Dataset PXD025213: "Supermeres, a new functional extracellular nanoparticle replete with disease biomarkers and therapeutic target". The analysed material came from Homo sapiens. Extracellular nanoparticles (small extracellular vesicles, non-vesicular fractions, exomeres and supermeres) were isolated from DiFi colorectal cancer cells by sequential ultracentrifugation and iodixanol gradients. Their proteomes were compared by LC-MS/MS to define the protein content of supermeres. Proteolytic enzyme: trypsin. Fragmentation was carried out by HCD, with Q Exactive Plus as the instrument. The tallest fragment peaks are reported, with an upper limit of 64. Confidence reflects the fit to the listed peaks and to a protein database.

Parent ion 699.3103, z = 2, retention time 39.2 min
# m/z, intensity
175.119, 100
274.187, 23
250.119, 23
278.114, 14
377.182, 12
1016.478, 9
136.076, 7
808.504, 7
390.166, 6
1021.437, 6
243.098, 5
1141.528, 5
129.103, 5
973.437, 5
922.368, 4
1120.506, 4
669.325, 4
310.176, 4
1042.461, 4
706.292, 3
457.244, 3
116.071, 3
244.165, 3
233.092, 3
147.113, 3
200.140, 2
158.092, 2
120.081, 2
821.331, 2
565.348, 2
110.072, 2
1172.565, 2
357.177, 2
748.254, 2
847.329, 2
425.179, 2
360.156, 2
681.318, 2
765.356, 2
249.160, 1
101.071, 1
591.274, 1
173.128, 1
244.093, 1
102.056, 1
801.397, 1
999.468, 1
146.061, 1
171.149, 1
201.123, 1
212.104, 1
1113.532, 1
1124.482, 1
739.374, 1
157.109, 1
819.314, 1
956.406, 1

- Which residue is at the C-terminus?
  R, arginine.

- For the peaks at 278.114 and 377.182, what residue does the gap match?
  The match is valine (V): gap 99.068, residue mass 99.068.

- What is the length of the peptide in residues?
  Residues: 12.

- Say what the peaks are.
  175.119 [y1] | 274.187 [y2] | 250.119 [a2] | 278.114 [b2] | 377.182 [b3] | 136.076 [Imm-Y] | 1021.437 [y9] | 973.437 [b9] | 922.368 [y8] | 1120.506 [y10] | 706.292 [y6] | 158.092 [y1-NH3] | 110.072 [Imm-H] | 425.179 [y3] | 360.156 [b3-NH3] | 173.128 [internal-VT-CO] | 201.123 [internal-VT] | 157.109 [y1-H2O] | 956.406 [b9-NH3]

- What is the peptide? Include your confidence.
  NYVVTDHGSC(+47.98)VR (high, 90%)

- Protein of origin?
  Epidermal growth factor receptor (EGFR, P00533), residues 298 to 309.

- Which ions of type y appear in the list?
  y1, y2, y3, y6, y8, y9 and y10.

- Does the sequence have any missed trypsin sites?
  Missed cleavages: none.